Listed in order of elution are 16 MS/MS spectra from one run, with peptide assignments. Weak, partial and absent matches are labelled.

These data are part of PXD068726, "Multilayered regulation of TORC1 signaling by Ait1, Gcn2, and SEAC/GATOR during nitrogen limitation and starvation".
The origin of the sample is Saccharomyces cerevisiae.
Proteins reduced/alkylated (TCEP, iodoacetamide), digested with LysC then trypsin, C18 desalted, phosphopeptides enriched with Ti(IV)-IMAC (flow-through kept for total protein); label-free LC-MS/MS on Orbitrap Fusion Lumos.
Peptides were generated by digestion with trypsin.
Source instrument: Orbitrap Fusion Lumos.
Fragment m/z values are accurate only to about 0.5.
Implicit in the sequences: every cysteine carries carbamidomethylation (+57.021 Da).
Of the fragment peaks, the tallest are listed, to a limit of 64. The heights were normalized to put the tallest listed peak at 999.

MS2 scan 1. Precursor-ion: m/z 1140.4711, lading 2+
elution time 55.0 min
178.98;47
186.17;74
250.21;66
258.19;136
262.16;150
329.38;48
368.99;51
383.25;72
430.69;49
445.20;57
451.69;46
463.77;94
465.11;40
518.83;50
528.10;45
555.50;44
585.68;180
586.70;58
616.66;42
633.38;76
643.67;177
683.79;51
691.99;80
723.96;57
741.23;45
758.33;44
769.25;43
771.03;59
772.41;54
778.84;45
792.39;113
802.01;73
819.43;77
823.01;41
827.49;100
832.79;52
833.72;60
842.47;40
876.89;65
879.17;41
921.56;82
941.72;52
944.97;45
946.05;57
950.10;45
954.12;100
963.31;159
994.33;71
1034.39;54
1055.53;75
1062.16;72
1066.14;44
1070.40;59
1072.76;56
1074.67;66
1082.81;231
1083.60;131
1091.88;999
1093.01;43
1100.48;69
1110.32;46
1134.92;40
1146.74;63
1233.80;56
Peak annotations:
m/z 262.16: y2 +SR
m/z 633.38: y5 +QNE
m/z 1055.53: y8 +EHR
m/z 585.68: y9²⁺ +D
m/z 643.67: y10²⁺ +D
m/z 258.19: b3 +AAD
m/z 1110.32: b10
m/z 772.41: y6-NH3
m/z 691.99: y11-H2O²⁺
m/z 963.31: y16-H3PO4²⁺
m/z 329.38: a4
m/z 1091.88: precursor-H3PO4²⁺
Best candidate: AADVENLS(+79.97)DDDEHRQNESR (90%)
Mods: phosphorylation on S8 | Calculated mass: 2278.9088 Da | Explained intensity: 40% | From protein: Bud site selection protein 3 (BUD3, P25558) | Residues whose order the peaks leave open: A1-D3, V4-D9, E12-R14, Q15-E17, S18-R19

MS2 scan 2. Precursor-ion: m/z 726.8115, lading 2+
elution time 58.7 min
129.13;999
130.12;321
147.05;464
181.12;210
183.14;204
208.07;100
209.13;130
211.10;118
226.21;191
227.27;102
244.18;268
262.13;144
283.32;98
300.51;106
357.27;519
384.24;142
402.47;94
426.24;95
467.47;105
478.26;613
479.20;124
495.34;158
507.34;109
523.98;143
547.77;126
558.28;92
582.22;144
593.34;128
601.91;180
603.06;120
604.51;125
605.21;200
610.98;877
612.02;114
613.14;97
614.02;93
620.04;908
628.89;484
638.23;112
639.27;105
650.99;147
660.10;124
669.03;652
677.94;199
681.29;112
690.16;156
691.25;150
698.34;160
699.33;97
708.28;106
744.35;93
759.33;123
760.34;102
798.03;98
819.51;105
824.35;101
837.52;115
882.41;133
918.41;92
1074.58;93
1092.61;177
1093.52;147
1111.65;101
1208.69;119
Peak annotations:
m/z 147.05: y1 +K
m/z 357.27: y3 +PI
m/z 698.34: y6 +SSS(+79.97)
m/z 244.18: b2 +KD
m/z 129.13: y1-H2O
m/z 426.24: y4-H3PO4
m/z 681.29: y6-NH3
m/z 226.21: b2-H2O
m/z 384.24: b4-H2O
m/z 558.28: b6-H3PO4
m/z 638.23: b6-H2O
m/z 744.35: b8-H3PO4
m/z 824.35: b8-H2O
m/z 677.94: precursor-H3PO4²⁺
Best candidate: KDGTS(+79.97)SVSSS(+79.97)PIK (40%) / KDGTSS(+79.97)VSSS(+79.97)PIK (25%) / KDGT(+79.97)SSVSSS(+79.97)PIK (15%)
Positional isomers that this scan does not fully resolve.
From protein: Transcriptional factor SWI5 (SWI5, P08153)

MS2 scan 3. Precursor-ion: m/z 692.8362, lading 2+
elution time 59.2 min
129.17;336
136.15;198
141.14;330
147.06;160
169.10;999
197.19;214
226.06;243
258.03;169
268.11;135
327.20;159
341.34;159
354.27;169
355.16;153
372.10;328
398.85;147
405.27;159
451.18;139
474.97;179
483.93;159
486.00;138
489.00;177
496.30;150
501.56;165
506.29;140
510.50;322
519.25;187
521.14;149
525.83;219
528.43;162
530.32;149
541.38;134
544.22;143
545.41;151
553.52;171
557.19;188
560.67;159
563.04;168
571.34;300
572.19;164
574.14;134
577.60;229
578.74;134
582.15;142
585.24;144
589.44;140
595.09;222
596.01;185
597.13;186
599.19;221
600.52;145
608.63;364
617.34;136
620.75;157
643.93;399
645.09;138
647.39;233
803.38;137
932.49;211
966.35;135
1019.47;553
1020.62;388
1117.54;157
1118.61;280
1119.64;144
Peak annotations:
m/z 147.06: y1 +K
m/z 372.10: y3 +PK
m/z 519.25: y4 +F
m/z 451.18: y7²⁺ +SQS(+79.97)
m/z 1117.54: y9 +SE
m/z 169.10: b2 +AP
m/z 268.11: b3 +V
m/z 571.34: b6 +SES
m/z 129.17: y1-H2O
m/z 354.27: y3-H2O
m/z 803.38: y7-H3PO4
m/z 932.49: y8-H3PO4
m/z 1019.47: y9-H3PO4
m/z 510.50: y9-H3PO4²⁺
m/z 1118.61: y10-H3PO4
m/z 141.14: a2
m/z 327.20: a4
m/z 608.63: y10²⁺ or y11-H3PO4²⁺
m/z 643.93: precursor-H3PO4²⁺
m/z 1020.62: y9-H3PO4 isotope
m/z 1119.64: y10-H3PO4 isotope
Best candidate: APVSESQS(+79.97)FPKK (70%) / APVSES(+79.97)QSFPKK (25%)
Positional isomers that this scan does not fully resolve.
From protein: Sphingoid long chain base kinase 4 (LCB4, Q12246)

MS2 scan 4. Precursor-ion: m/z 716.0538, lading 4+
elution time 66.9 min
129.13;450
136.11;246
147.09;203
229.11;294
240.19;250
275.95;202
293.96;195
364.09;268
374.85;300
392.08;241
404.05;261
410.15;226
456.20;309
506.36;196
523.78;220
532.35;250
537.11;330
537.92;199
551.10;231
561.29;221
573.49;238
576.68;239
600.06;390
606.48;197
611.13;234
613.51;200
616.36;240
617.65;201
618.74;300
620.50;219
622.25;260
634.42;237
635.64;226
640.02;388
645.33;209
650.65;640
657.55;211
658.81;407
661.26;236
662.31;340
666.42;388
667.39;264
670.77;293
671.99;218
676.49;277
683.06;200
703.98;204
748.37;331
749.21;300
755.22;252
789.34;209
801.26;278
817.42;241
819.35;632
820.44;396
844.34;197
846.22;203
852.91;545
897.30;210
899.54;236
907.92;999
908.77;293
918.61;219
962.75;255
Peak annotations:
m/z 147.09: y1 +K
m/z 404.05: y3 +EQ
m/z 532.35: y4 +Q
m/z 661.26: y5 +E
m/z 789.34: y6 +K
m/z 918.61: y7 +E
m/z 703.98: y11²⁺
m/z 275.95: b2 +M(+15.99)K
m/z 506.36: b4 +DD
m/z 748.37: b6 +LE
m/z 374.85: b6²⁺
m/z 819.35: b7 +A
m/z 410.15: b7²⁺
m/z 129.13: y1-H2O
m/z 801.26: b7-H2O
m/z 622.25: b11-H3PO4²⁺
m/z 662.31: b11-H2O²⁺
m/z 820.44: b7 isotope
Best candidate: M(+15.99)KDDLEAIQS(+79.97)NNEEDDEKEQEQK (99%)
Mods: oxidation on M1 and phosphorylation on S10 | Calculated mass: 2860.1594 Da | Explained intensity: 28% | From protein: Ubiquitin carboxyl-terminal hydrolase 1 (UBP1, P25037) | Residues whose order the peaks leave open: M1-K2, L5-E6, I8-N12, E13-D16, E21-Q22

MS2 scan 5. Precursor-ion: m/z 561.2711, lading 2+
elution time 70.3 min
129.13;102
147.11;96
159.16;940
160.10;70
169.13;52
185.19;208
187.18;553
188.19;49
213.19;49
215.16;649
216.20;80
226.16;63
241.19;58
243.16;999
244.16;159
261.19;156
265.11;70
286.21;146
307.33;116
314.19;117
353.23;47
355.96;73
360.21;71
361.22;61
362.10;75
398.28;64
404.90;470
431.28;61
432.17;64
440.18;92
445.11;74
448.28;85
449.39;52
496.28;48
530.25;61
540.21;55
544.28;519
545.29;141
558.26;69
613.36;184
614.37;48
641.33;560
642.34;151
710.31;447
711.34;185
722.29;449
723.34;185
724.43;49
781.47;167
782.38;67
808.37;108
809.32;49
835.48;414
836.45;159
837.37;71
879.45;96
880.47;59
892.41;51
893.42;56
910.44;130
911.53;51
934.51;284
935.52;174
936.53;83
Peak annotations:
m/z 147.11: y1 +K
m/z 261.19: y2 +N
m/z 360.21: y3 +V
m/z 544.28: y5 +PS
m/z 711.34: y6 +S(+79.97)
m/z 808.37: y7 +P
m/z 404.90: y7²⁺
m/z 879.45: y8 +A
m/z 440.18: y8²⁺
m/z 243.16: b2 +IE
m/z 314.19: b3 +A
m/z 129.13: y1-H2O
m/z 613.36: y6-H3PO4
m/z 307.33: y6-H3PO4²⁺
m/z 710.31: y7-H3PO4
m/z 781.47: y8-H3PO4
m/z 910.44: y9-H3PO4
m/z 226.16: b2-NH3
m/z 215.16: a2
m/z 286.21: a3
m/z 545.29: y5 isotope
m/z 614.37: y6-H3PO4 isotope
m/z 782.38: y8-H3PO4 isotope
m/z 809.32: y7 isotope
m/z 880.47: y8 isotope
m/z 911.53: y9-H3PO4 isotope
Best candidate: IEAPS(+79.97)PSVNK (99%)
Mods: phosphorylation on S5 | Calculated mass: 1120.5166 Da | Explained intensity: 48% | From protein: Nucleolar protein NET1 (NET1, P47035) | Residues whose order the peaks leave open: I1-E2, P6-S7

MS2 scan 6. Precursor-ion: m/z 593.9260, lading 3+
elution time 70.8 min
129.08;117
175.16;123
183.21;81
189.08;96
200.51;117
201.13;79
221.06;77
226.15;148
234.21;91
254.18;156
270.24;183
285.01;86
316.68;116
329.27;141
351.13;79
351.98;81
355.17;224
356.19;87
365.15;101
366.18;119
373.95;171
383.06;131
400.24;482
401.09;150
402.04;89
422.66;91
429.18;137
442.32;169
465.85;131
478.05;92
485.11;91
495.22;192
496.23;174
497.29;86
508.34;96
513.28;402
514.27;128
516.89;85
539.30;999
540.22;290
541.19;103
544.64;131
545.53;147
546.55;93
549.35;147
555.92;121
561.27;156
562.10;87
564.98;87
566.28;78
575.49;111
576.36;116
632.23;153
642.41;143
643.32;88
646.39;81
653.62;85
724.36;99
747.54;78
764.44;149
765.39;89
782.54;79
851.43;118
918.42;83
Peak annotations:
m/z 175.16: y1 +R
m/z 329.27: y3 +GP
m/z 442.32: y4 +L
m/z 539.30: y5 +P
m/z 764.44: y7 +PQ
m/z 545.53: y10²⁺ +SGT(+79.97)
m/z 189.08: b2 +ST
m/z 254.18: y2-H2O
m/z 508.34: b10-H3PO4²⁺
m/z 564.98: y11-H3PO4²⁺ or y15³⁺
m/z 540.22: y5 isotope
m/z 765.39: y7 isotope
Best candidate: STT(+79.97)PSHSGT(+79.97)PQPLGPR (55%) / STT(+79.97)PSHS(+79.97)GTPQPLGPR (20%) / STTPS(+79.97)HSGT(+79.97)PQPLGPR (10%)
Positional isomers that this scan does not fully resolve.
From protein: Chromatin structure-remodeling complex subunit RSC2 (RSC2, Q06488)

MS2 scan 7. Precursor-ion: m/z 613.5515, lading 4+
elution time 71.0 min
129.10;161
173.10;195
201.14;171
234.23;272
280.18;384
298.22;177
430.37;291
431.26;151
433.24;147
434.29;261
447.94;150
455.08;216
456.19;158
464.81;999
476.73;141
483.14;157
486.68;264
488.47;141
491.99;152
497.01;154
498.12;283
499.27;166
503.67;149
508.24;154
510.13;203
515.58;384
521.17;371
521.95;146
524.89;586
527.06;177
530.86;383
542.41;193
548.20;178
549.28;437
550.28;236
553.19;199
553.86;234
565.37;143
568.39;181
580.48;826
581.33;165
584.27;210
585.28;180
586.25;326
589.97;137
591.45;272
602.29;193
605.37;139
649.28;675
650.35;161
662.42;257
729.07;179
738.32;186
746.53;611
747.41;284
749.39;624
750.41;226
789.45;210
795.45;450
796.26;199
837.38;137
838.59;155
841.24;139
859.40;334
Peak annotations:
m/z 234.23: y2 +SK
m/z 434.29: y4 +SL
m/z 549.28: y5 +D
m/z 662.42: y6 +L
m/z 749.39: y7 +S
m/z 580.48: y15³⁺
m/z 584.27: b5
m/z 738.32: b12²⁺
m/z 795.45: b13²⁺ +N
m/z 530.86: b13³⁺
m/z 746.53: b13-H3PO4²⁺
m/z 129.10: a1 or y1-H2O
m/z 750.41: y7 isotope
Best candidate: RGQLEEQHRS(+79.97)SSNLSLDSLSK (65%) / RGQLEEQHRSS(+79.97)SNLSLDSLSK (25%) / RGQLEEQHRSSS(+79.97)NLSLDSLSK (10%)
Positional isomers that this scan does not fully resolve.
From protein: RNA-binding protein PIN4 (PIN4, P34217)

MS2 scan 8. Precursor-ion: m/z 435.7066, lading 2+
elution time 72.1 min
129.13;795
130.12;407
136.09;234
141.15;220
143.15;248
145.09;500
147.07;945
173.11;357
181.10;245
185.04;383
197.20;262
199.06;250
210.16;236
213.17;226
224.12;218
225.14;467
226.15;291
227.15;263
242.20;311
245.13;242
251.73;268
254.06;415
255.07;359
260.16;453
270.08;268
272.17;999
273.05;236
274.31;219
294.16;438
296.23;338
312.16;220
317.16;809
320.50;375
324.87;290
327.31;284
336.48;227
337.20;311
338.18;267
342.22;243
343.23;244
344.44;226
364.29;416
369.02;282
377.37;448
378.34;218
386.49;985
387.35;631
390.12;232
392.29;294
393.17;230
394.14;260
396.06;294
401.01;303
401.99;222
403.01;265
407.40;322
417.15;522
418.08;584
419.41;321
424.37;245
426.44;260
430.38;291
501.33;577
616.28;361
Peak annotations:
m/z 147.07: y1 +K
m/z 260.16: y2 +I
m/z 317.16: y3 +G
m/z 430.38: y4 +I
m/z 501.33: y5 +A
m/z 616.28: y6 +D
m/z 392.29: y7²⁺ +S(+79.97)
m/z 242.20: y2-H2O
m/z 386.49: precursor-H3PO4²⁺
Best candidate: SS(+79.97)DAIGIK (65%) / S(+79.97)SDAIGIK (30%)
Positional isomers that this scan does not fully resolve.
From protein: Guanine nucleotide exchange factor LTE1 (LTE1, P07866)

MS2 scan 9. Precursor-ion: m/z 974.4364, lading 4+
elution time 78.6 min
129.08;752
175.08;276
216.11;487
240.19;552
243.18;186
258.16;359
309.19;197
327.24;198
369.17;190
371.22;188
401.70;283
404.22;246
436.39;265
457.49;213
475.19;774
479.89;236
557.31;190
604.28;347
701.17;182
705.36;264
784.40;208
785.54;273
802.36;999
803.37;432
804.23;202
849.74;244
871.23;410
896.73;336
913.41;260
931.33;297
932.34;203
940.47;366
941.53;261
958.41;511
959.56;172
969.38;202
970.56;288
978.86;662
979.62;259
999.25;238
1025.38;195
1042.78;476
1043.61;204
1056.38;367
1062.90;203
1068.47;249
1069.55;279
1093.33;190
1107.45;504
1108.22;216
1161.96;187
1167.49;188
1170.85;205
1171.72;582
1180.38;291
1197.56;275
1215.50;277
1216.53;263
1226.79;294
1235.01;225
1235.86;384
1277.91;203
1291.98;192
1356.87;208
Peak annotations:
m/z 175.08: y1 +R
m/z 404.22: y3 +ND
m/z 475.19: y4 +A
m/z 604.28: y5 +E
m/z 705.36: y6 +T
m/z 969.38: y8 +S(+79.97)P
m/z 1056.38: y9 +S
m/z 557.31: b5
m/z 931.33: b9
m/z 785.54: b15²⁺
m/z 849.74: b16²⁺ +Q
m/z 978.86: b18²⁺ +EE
m/z 1042.78: b19²⁺ +Q
m/z 1107.45: b20²⁺ +E
m/z 1235.01: b22²⁺ +QQ
m/z 1291.98: b23²⁺ +I
m/z 436.39: y8-H3PO4²⁺
m/z 958.41: y9-H3PO4
m/z 479.89: y9-H3PO4²⁺
m/z 1167.49: y10-NH3
m/z 1215.50: y11-H3PO4
m/z 327.24: b3-H2O
m/z 913.41: b9-H2O
m/z 401.70: b8²⁺ or y7²⁺
m/z 784.40: b8-H2O or y7-H2O
m/z 802.36: y7 or b8
m/z 932.34: b9 isotope
m/z 959.56: y9-H3PO4 isotope
m/z 1216.53: y11-H3PO4 isotope
Best candidate: (+42.01)-SSKPDTGSEISGPQRQEEQEQQIEQSS(+79.97)PTEANDR (90%) / (+42.01)-SSKPDTGSEISGPQRQEEQEQQIEQSSPT(+79.97)EANDR (5%)
Positional isomers that this scan does not fully resolve.
Mods: acetylation on the N-terminus and phosphorylation on S27 | Calculated mass: 3893.6825 Da | Explained intensity: 48% | From protein: Adenylate cyclase (CYR1, P08678) | Residues whose order the peaks leave open: S1-D5, T6-E9, I10-R15, E24-Q25, S27-P28, N32-D33

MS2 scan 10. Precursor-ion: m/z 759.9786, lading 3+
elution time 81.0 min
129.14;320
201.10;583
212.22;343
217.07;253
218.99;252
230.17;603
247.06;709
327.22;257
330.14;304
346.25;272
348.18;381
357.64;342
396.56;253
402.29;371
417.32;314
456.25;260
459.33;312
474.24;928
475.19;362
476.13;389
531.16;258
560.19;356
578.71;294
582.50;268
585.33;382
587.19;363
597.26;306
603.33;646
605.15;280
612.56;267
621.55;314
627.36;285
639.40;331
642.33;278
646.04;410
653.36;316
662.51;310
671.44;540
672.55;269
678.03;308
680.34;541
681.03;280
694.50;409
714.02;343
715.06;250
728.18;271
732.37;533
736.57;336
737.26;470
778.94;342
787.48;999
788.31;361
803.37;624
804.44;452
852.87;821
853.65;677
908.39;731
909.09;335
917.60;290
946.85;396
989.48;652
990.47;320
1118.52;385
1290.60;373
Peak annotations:
m/z 417.32: y4
m/z 474.24: y5 +G
m/z 603.33: y6 +E
m/z 732.37: y7 +E
m/z 803.37: y8 +A
m/z 989.48: y10 +GE
m/z 1118.52: y11 +E
m/z 560.19: y11²⁺
m/z 1290.60: y13 +GD
m/z 646.04: y13²⁺
m/z 678.03: y19³⁺
m/z 247.06: b2 +MD
m/z 348.18: b3 +T
m/z 476.13: b4 +Q
m/z 129.14: y1-H2O
m/z 456.25: y5-H2O
m/z 330.14: b3-H2O
m/z 218.99: a2
m/z 475.19: y5 isotope
m/z 990.47: y10 isotope
Best candidate: MDTQMTLS(+79.97)GDEGEAEEGGGRK (95%) / MDTQMT(+79.97)LSGDEGEAEEGGGRK (5%)
Positional isomers that this scan does not fully resolve.
Mods: phosphorylation on S8 | Calculated mass: 2276.8927 Da | Explained intensity: 34% | From protein: Na(+)/H(+) antiporter (NHA1, Q99271) | Residues whose order the peaks leave open: M1-D2, M5-S8, G9-D10, G12-E13, G18-K21

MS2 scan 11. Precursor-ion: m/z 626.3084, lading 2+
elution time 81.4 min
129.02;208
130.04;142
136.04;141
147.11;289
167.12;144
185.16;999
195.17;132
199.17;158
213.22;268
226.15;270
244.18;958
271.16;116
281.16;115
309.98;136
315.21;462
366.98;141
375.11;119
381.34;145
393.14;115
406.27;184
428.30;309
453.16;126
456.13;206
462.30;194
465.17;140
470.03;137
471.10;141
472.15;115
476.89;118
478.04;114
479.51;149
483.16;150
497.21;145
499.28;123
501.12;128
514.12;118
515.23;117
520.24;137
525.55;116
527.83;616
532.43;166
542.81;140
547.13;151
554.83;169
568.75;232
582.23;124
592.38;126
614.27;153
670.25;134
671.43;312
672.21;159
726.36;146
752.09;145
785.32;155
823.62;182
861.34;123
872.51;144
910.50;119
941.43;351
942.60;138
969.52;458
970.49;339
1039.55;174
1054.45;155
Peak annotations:
m/z 147.11: y1 +K
m/z 244.18: y2 +P
m/z 315.21: y3 +A
m/z 428.30: y4 +I
m/z 614.27: y6 +GE
m/z 671.43: y7 +G
m/z 785.32: y8 +N
m/z 872.51: y9 +S
m/z 1039.55: y10 +S(+79.97)
m/z 520.24: y10²⁺
m/z 213.22: b2 +VL
m/z 226.15: y2-H2O
m/z 941.43: y10-H3PO4
m/z 527.83: y11-H3PO4²⁺
m/z 195.17: b2-H2O
m/z 726.36: b8-H3PO4
m/z 910.50: b10-H3PO4
m/z 185.16: a2
m/z 942.60: y10-H3PO4 isotope
Best candidate: VLS(+79.97)SNGGEIAPK (70%) / VLSS(+79.97)NGGEIAPK (30%)
Positional isomers that this scan does not fully resolve.
From protein: Quinidine resistance protein 3 (QDR3, P38227)

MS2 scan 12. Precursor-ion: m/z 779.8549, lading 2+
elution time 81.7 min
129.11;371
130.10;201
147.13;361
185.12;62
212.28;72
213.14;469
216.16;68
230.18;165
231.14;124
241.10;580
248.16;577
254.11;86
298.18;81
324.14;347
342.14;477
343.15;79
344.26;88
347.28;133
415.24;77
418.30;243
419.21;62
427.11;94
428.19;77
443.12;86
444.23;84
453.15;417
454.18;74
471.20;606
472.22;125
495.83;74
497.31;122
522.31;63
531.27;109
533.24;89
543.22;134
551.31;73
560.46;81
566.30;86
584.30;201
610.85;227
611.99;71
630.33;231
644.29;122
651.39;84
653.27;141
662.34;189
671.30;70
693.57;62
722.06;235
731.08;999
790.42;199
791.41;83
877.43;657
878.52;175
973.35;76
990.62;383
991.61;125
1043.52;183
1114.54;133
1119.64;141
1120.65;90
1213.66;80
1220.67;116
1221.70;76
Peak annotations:
m/z 147.13: y1 +K
m/z 248.16: y2 +T
m/z 347.28: y3 +V
m/z 418.30: y4 +A
m/z 533.24: y5 +D
m/z 662.34: y6 +E
m/z 790.42: y7 +K
m/z 877.43: y8 +S
m/z 990.62: y9 +L
m/z 495.83: y9²⁺
m/z 1119.64: y10 +E
m/z 560.46: y10²⁺
m/z 1220.67: y11 +T
m/z 610.85: y11²⁺
m/z 129.11: y1-H2O
m/z 230.18: y2-H2O
m/z 241.10: b2-H3PO4
m/z 342.14: b3-H3PO4
m/z 471.20: b4-H3PO4
m/z 584.30: b5-H3PO4
m/z 671.30: b6-H3PO4
m/z 1043.52: b9-H3PO4
m/z 522.31: b9-H3PO4²⁺
m/z 1114.54: b10-H3PO4
m/z 1213.66: b11-H3PO4
m/z 731.08: precursor-H3PO4²⁺
m/z 419.21: y4 isotope
m/z 472.22: b4-H3PO4 isotope
m/z 791.41: y7 isotope
m/z 878.52: y8 isotope
m/z 991.61: y9 isotope
m/z 1120.65: y10 isotope
m/z 1221.70: y11 isotope
Best candidate: (+42.01)-S(+79.97)ETELSKEDAVTK (99%)
Mods: acetylation on the N-terminus and phosphorylation on S1 | Calculated mass: 1557.6811 Da | Explained intensity: 66% | From protein: Nucleolar protein 13 (NOP13, P53883) | Residues whose order the peaks leave open: S1-E2

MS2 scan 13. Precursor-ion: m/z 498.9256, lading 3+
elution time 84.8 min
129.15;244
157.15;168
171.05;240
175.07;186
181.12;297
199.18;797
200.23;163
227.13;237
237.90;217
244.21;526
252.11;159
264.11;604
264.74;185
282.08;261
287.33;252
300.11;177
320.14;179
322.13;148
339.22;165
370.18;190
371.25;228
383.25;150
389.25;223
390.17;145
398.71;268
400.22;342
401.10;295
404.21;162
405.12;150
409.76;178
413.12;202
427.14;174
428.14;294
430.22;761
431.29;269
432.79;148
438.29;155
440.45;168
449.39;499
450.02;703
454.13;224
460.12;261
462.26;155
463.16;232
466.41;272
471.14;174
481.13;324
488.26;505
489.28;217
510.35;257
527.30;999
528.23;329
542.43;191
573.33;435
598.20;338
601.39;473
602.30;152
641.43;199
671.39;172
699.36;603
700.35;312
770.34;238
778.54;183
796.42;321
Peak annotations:
m/z 175.07: y1 +R
m/z 430.22: y4 +PSA
m/z 527.30: y5 +P
m/z 264.11: y5²⁺
m/z 598.20: y6 +A
m/z 796.42: y8 +PT
m/z 320.14: b2 +RY
m/z 244.21: b3²⁺ +S(+79.97)
m/z 449.39: b7²⁺
m/z 157.15: y1-H2O
m/z 488.26: b4-H3PO4
m/z 601.39: b5-H3PO4
m/z 400.22: b7-H3PO4²⁺
m/z 129.15: a1
m/z 398.71: y8²⁺ or b6²⁺
m/z 699.36: y7 or b5
m/z 466.41: precursor-H3PO4³⁺
m/z 431.29: y4 isotope
m/z 489.28: b4-H3PO4 isotope
m/z 528.23: y5 isotope
m/z 602.30: b5-H3PO4 isotope
Best candidate: RYS(+79.97)VIPTAPPSAR (99%)
Mods: phosphorylation on S3 | Calculated mass: 1493.7392 Da | Explained intensity: 45% | From protein: 6-phosphofructo-2-kinase 1 (PFK26, P40433) | Residues whose order the peaks leave open: R1-Y2, V4-I5, P6-T7, P10-A12

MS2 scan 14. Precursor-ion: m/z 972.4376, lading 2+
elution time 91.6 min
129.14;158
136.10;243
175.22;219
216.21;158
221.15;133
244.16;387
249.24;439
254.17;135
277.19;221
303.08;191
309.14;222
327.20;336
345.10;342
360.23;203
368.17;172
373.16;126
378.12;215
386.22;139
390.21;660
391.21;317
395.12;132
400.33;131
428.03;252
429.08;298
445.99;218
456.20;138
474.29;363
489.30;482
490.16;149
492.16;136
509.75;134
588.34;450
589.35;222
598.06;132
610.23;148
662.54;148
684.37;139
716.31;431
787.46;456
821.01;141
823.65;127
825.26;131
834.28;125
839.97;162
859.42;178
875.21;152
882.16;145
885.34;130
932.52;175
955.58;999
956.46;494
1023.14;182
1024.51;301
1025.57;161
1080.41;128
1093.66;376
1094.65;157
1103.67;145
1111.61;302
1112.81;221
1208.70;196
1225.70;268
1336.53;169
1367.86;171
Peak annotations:
m/z 175.22: y1 +R
m/z 303.08: y2 +Q
m/z 390.21: y3 +S
m/z 489.30: y4 +V
m/z 588.34: y5 +V
m/z 716.31: y6 +Q
m/z 787.46: y7 +A
m/z 955.58: y9 +PA
m/z 662.54: y12²⁺ +NSS(+79.97)
m/z 244.16: b2 +EN
m/z 345.10: b3 +T
m/z 492.16: b4 +F
m/z 373.16: y3-NH3
m/z 1024.51: y10-H3PO4
m/z 1111.61: y11-H3PO4
m/z 1225.70: y12-H3PO4
m/z 327.20: b3-H2O
m/z 474.29: b4-H2O
m/z 216.21: a2
m/z 490.16: y4 isotope
m/z 589.35: y5 isotope
m/z 956.46: y9 isotope
m/z 1025.57: y10-H3PO4 isotope
m/z 1112.81: y11-H3PO4 isotope
Best candidate: ENTFENSS(+79.97)PAAQVVSQR (85%) / ENTFENS(+79.97)SPAAQVVSQR (15%)
Positional isomers that this scan does not fully resolve.
Mods: phosphorylation on S8 | Calculated mass: 1942.8422 Da | Explained intensity: 52% | From protein: Vacuolar protein sorting-associated protein 72 (VPS72, Q03388) | Residues whose order the peaks leave open: E1-N2, N6-S8, P9-A10

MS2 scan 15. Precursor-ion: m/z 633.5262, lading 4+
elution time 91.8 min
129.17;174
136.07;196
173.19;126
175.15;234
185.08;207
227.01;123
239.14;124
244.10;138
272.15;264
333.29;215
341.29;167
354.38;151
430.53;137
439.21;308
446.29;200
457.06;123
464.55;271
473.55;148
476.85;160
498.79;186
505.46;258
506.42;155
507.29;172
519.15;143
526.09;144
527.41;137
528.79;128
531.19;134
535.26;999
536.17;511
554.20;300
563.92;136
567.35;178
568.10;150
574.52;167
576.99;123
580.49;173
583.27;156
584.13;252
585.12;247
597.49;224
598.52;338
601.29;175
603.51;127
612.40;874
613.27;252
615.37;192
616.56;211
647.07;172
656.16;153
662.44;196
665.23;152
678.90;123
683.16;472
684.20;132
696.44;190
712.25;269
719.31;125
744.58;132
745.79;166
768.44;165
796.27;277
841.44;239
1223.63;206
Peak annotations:
m/z 175.15: y1 +R
m/z 333.29: y3 +SA
m/z 446.29: y4 +L
m/z 583.27: y5 +H
m/z 841.44: y7 +EE
m/z 563.92: y10²⁺ +DGI
m/z 656.16: y12²⁺ +PS
m/z 239.14: b2 +HT
m/z 439.21: b4 +AE
m/z 554.20: b5 +D
m/z 683.16: b6 +E
m/z 796.27: b7 +L
m/z 598.52: y11-H2O²⁺
m/z 665.23: b6-H2O
m/z 712.25: y6 or b13-H3PO4²⁺
m/z 684.20: b6 isotope
Best candidate: HTAEDELEDT(+79.97)PSDGIEEHLSAR (85%) / HTAEDELEDTPS(+79.97)DGIEEHLSAR (15%)
Positional isomers that this scan does not fully resolve.
Mods: phosphorylation on T10 | Calculated mass: 2530.0497 Da | Explained intensity: 27% | From protein: Cold sensitive U2 snRNA suppressor 1 (CUS1, Q02554) | Residues whose order the peaks leave open: H1-T2, A3-E4, E8-T10, P11-S12, D13-I15, S20-A21

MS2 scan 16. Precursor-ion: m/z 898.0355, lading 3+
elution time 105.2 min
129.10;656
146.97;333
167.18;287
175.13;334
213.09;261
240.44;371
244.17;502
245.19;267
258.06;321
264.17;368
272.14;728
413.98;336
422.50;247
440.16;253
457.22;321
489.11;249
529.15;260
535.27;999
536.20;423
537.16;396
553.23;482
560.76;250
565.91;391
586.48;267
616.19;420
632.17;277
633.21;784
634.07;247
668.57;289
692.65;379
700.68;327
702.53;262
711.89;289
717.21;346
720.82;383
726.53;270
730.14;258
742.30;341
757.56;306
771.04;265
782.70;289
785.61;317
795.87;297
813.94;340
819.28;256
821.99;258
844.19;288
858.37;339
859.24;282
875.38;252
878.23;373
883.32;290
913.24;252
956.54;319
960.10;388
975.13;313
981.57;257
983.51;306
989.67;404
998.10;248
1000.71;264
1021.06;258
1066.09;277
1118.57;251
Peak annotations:
m/z 175.13: y1 +R
m/z 272.14: y2 +P
m/z 536.20: y4 +PS(+79.97)
m/z 633.21: y5 +P
m/z 720.82: y12²⁺
m/z 535.27: y5-H3PO4
m/z 711.89: y12-H2O²⁺
m/z 632.17: b7-H2O
m/z 529.15: b11-H3PO4²⁺
m/z 1118.57: b21-H2O²⁺
m/z 146.97: a2
m/z 981.57: b19-H3PO4²⁺ or y9-H3PO4
m/z 634.07: y5 isotope
Best candidate: SSSSTSLNSHS(+79.97)PLM(+15.99)TAMEDPPS(+79.97)PR (35%) / SSSSTSLNSHSPLM(+15.99)T(+79.97)AMEDPPS(+79.97)PR (10%) / SSSSTSLNS(+79.97)HSPLM(+15.99)TAMEDPPS(+79.97)PR (10%) / S(+79.97)SSSTSLNSHSPLM(+15.99)TAMEDPPS(+79.97)PR (10%)
Positional isomers that this scan does not fully resolve.